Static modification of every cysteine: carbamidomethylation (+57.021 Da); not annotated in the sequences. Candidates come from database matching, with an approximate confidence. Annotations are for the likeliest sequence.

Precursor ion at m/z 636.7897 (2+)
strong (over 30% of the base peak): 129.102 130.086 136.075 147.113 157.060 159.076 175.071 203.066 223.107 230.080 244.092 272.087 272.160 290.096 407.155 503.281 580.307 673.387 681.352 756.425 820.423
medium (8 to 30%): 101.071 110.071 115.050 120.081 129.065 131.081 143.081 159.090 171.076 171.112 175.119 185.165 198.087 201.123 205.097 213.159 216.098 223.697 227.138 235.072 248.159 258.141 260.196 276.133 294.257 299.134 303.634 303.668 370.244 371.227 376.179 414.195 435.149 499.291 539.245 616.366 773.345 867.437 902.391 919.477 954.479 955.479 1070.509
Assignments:
- 147.113: y1 +K
- 260.196: y2 +I
- 503.281: y4 +DQ
- 616.366: y5 +L
- 673.387: y6 +G
- 820.423: y7 +M(ox)
- 1070.509: y9 +SY
- 203.066: b2 +SD
- 290.096: b3 +S
- 129.102: y1-H2O
- 130.086: y1-NH3
- 370.244: y3-H2O
- 371.227: y3-NH3
- 756.425: y7-CH4SO
- 272.087: b3-H2O
- 435.149: b4-H2O
- 175.071: a2
- 171.112: internal GL
- 216.098: internal DQ-CO
- 244.092: internal DQ
- 414.195: internal GLDQ
- 101.071: imm. Q
- 136.075: imm. Y
Rank 1: SDSYM(ox)GLDQIK
Match confidence: firm, 99%
PTMs: oxidation on M5
Formula: C53H85N13O21S
Calculated mass: 1271.5704 Da
Error: -4.3 ppm
Intensity explained: 53%
Backbone bonds with an ion: 8 of 10
Taxon: Homo sapiens
Precursor neutral mass: 1271.565 Da

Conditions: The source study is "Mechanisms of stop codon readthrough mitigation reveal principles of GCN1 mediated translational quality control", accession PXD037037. Species listed for the study: Caenorhabditis elegans and Homo sapiens. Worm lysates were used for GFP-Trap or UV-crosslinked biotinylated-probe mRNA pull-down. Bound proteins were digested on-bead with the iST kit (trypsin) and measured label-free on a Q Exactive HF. Peptides were generated by digestion with trypsin. Mass spectrometer: Q Exactive HF. Fragmentation method: HCD.